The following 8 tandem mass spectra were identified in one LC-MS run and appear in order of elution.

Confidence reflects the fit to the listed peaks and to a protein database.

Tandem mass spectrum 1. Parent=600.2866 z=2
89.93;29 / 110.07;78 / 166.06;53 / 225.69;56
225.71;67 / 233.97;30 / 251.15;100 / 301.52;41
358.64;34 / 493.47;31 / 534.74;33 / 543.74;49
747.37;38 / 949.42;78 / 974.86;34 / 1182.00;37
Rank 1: LHSDAATEAER
Est. probability: 90%
Cleavages seen: 3 of 10
What each peak is:
b2	251.15
Imm-H	110.07
y9	949.42
y10(2+)	543.74
y7	747.37
y10-H2O(2+)	534.74

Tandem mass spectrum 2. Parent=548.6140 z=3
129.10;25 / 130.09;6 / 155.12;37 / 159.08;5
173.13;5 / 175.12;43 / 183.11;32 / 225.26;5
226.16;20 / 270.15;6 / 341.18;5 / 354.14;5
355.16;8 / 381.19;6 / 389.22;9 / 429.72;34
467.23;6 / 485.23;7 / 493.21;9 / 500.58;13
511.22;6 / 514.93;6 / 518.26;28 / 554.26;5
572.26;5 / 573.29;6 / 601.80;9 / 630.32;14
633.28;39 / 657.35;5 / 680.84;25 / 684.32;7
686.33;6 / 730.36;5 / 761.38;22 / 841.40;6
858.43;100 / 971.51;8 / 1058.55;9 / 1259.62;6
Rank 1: DVLGGSVSAPEAGDTIR
Est. probability: 90%
Cleavages seen: 5 of 16
What each peak is:
y8	858.43
y1	175.12
y8(2+)	429.72
y7	761.38
y13(2+)	630.32
y12(2+)	601.80
internal PEAG	355.16
y13	1259.62
y8-NH3	841.40
y7(2+)	381.19

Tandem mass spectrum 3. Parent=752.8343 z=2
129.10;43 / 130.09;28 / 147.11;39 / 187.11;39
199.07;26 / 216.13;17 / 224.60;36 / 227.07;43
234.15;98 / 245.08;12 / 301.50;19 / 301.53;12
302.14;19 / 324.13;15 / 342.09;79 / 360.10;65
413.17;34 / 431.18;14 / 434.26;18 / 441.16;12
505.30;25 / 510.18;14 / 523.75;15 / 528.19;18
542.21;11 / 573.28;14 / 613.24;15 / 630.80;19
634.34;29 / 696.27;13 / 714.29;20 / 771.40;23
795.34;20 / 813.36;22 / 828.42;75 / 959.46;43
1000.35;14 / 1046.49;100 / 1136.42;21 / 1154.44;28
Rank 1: EDDVSMGHEATVSK
Est. probability: 99%
Cleavages seen: 11 of 13
What each peak is:
y10	1046.49
y2	234.15
b3-H2O	342.09
y8	828.42
b3	360.10
y9	959.46
b2-H2O	227.07
y1-H2O	129.10
y1	147.11
internal VS	187.11
y6	634.34
b11-H2O	1154.44
y1-NH3	130.09
y5	505.30
y7	771.40
y12(2+)	630.80
internal DVS	302.14
b5-H2O	528.19
y4	434.26
y2-H2O	216.13
y10(2+)	523.75
internal GHE	324.13
b9	1000.35
y11(2+)	573.28
b2	245.08
b4-H2O	441.16

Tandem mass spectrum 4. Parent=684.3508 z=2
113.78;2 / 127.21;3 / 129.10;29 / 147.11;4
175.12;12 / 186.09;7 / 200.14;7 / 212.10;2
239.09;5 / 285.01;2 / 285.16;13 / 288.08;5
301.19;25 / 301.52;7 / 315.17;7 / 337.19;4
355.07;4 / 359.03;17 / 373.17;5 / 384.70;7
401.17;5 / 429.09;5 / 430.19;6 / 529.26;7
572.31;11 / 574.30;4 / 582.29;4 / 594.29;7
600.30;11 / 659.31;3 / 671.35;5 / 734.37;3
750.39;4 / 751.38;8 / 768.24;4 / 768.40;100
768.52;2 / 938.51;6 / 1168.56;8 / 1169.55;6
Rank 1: AKDDGIPPAAAADR
Est. probability: 99%
Cleavages seen: 7 of 13
What each peak is:
y8	768.40
internal AAAA	285.16
y1	175.12
b6	600.30
a6	572.31
y12	1168.56
y8-NH3	751.38
b2	200.14
y8(2+)	384.70
b3	315.17
y10	938.51
b4	430.19
y7	671.35
internal DDGI	401.17
internal DDG	288.08
y6	574.30
internal PPAA	337.19
y8-H2O	750.39
b6-H2O	582.29

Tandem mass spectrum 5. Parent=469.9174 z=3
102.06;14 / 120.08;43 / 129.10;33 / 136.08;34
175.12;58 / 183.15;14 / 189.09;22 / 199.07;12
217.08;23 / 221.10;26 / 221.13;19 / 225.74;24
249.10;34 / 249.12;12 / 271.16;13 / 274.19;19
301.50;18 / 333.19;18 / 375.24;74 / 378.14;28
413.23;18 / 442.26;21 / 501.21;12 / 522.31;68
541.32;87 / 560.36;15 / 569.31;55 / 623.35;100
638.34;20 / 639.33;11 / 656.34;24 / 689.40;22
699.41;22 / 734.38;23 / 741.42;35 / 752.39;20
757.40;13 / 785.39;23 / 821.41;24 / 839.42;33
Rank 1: RQGAGVSETFTVR
Est. probability: 99%
Cleavages seen: 8 of 12
What each peak is:
y5	623.35
a6	541.32
y3	375.24
y4	522.31
y1	175.12
b6	569.31
Imm-F	120.08
y7	839.42
b7	656.34
y7-H2O	821.41
y6-H2O	734.38
b8	785.39
internal SE	217.08
internal SE-CO	189.09
b7-H2O	638.34
y6	752.39
internal TF-CO	221.13
y2	274.19
b4	413.23
Imm-E	102.06
a8	757.40
internal SE-H2O	199.07
internal TF	249.12

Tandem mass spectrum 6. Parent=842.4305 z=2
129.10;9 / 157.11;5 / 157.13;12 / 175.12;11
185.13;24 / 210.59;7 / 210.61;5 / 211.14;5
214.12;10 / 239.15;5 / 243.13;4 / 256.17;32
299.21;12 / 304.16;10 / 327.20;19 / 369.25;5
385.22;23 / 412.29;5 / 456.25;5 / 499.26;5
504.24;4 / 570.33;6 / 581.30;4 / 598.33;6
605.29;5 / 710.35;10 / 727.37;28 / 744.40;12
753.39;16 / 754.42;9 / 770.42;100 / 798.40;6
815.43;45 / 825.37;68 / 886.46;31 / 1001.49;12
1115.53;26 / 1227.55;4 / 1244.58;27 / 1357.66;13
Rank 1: LAAALENDAPLTAEER
Est. probability: 99%
Cleavages seen: 12 of 15
What each peak is:
y7	815.43
b3	256.17
y8	886.46
y11	1244.58
y10	1115.53
b2	185.13
b4	327.20
y12	1357.66
a4	299.21
y9	1001.49
a2	157.13
y1	175.12
internal AAA	214.12
y2	304.16
b8	798.40
y1-H2O	157.11
internal PL	211.14
y5	605.29
internal LE	243.13
y4	504.24
y11-NH3	1227.55

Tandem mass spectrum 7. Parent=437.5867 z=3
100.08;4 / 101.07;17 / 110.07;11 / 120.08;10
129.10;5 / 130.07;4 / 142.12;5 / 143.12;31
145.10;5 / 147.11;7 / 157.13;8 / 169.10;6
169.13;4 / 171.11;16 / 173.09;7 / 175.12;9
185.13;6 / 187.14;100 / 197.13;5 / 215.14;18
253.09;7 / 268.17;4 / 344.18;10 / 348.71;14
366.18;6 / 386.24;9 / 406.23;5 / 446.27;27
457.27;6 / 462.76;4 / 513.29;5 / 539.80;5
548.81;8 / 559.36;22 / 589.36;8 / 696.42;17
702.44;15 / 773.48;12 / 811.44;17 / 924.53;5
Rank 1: TLATIDHITLGR
Est. probability: 99%
Cleavages seen: 8 of 11
What each peak is:
a2	187.14
internal LG-CO	143.12
y4	446.27
y5	559.36
b2	215.14
y6	696.42
y7	811.44
internal LG	171.11
y6(2+)	348.71
Imm-H	110.07
y1	175.12
internal LA-CO	157.13
y10(2+)	548.81
internal DH	253.09
internal AT	173.09
internal IDH	366.18
internal LA	185.13
internal AT-CO	145.10
y9(2+)	513.29
b2-H2O	197.13
y7(2+)	406.23
y8	924.53
y10-H2O(2+)	539.80
b3-H2O	268.17
y8(2+)	462.76

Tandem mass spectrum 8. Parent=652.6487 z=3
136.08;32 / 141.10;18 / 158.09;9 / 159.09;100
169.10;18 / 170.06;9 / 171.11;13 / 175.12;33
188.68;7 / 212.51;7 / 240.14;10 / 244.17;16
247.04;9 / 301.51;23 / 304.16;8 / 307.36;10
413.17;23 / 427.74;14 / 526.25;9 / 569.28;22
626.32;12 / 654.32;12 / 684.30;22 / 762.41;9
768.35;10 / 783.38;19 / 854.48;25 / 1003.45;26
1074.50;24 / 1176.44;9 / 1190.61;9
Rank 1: LGWPAEDLAGYVDGEAHR
Est. probability: 90%
Cleavages seen: 8 of 17
What each peak is:
Imm-W	159.09
y1	175.12
Imm-Y	136.08
y9	1003.45
y10	1074.50
internal PAED	413.17
y6	684.30
y5	569.28
y7	783.38
internal PA	169.10
internal PA-CO	141.10
b2	171.11
b6	654.32
y1-NH3	158.09
internal PAEDL	526.25

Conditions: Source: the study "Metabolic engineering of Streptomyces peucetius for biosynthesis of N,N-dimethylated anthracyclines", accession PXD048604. Sampled organism(s): Streptomyces peucetius subsp. caesius. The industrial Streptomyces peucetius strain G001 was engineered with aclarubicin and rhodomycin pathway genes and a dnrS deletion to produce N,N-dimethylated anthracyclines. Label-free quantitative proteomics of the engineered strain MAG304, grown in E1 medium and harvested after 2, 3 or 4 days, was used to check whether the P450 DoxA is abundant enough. Enzyme: trypsin. The mass spectrometer used was Q Exactive HF, with HCD as the fragmentation method.